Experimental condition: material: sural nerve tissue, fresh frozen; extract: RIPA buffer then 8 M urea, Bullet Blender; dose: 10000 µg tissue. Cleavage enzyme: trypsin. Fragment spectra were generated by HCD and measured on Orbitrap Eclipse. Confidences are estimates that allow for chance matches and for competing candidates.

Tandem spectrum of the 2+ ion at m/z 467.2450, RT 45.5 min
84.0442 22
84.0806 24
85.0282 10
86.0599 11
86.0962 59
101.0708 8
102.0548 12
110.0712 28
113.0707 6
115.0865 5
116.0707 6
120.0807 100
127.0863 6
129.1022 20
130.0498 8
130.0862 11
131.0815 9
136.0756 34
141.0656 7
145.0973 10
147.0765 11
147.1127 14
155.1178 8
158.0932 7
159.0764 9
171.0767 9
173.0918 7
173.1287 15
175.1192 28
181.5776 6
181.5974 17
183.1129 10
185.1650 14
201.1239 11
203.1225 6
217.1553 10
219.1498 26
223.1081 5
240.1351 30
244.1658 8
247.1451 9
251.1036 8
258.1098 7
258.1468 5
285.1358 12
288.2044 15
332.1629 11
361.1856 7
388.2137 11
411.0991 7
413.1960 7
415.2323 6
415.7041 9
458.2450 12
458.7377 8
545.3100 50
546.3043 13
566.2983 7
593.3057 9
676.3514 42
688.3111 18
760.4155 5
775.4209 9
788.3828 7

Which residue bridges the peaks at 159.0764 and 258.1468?
Observed 99.0704, residue mass 99.0684, matched to valine (V).

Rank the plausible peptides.
GTVMGAEIR
Certainty: confident, 98%

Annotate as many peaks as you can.
175.1192	y1
288.2044	y2
545.3100	y5
676.3514	y6
775.4209	y7
388.2137	y7^2
159.0764	b2
258.1468	b3
158.0932	y1-17
141.0656	b2-18
240.1351	b3-18
131.0815	a2
458.2450	precursor-18^2
458.7377	precursor-17^2
258.1098	internal GAE
84.0442	imm. E-18
86.0962	imm. L/I
102.0548	imm. E

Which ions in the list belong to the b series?
b2 and b3.

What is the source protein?
Myosin light polypeptide 6 (MYL6, P60660), residues 102 to 110 (shared; other genes: 3).

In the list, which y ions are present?
y1, y2, y5, y6 and y7.

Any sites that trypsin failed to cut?
Zero.